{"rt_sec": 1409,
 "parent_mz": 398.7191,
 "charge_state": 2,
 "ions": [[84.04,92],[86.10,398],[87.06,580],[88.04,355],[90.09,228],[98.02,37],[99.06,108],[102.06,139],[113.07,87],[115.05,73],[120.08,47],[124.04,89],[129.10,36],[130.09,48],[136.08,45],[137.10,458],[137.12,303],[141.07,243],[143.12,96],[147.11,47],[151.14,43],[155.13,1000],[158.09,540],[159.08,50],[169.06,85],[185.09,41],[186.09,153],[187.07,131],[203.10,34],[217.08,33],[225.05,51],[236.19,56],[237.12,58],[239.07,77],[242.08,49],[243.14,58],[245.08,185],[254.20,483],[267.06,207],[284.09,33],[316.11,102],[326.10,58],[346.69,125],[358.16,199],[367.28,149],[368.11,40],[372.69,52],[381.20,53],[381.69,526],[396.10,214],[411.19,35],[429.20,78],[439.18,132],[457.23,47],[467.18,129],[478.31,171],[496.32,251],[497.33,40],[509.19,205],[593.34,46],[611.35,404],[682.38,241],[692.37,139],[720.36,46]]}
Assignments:
- y1, 155.13
- y2, 254.20
- y3, 367.28
- y4, 496.32
- y5, 611.35
- y6, 682.38
- b2, 186.09
- y1-H2O, 137.12
- y2-H2O, 236.19
- y4-H2O, 478.31
- y5-H2O, 593.34
- b2-NH3, 169.06
- b3-NH3, 284.09
- a1, 87.06
- a2, 158.09
- int AD-CO, 159.08
- int AD, 187.07
- int DE-CO, 217.08
- int EL, 243.14
- int DE, 245.08
- int ADE, 316.11
- int DEL, 358.16
- int ADEL, 429.20
- int DELV, 457.23
- imm(E-H2O), 84.04
- imm(L/I), 86.10
- imm(D), 88.04
- imm(E), 102.06
Candidate peptides:
1. NADELVK(+8) (0.99)
PTMs: a heavy SILAC label on K7
Molecular formula: C27[13C]6H57N7[15N]2O13
Calculated mass: 795.4218 Da
Mass error: +2.3 ppm
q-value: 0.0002
Protein: T-complex protein 1 subunit alpha (TCP1, P17987)
Location: 103-109
Species: Homo sapiens
Observed mass: 795.424 Da
Stretches of unproven order: none

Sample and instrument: The sample derives from Homo sapiens. Peptides were generated by digestion with trypsin. Instrument used: Q Exactive Plus. Fragmentation used: HCD.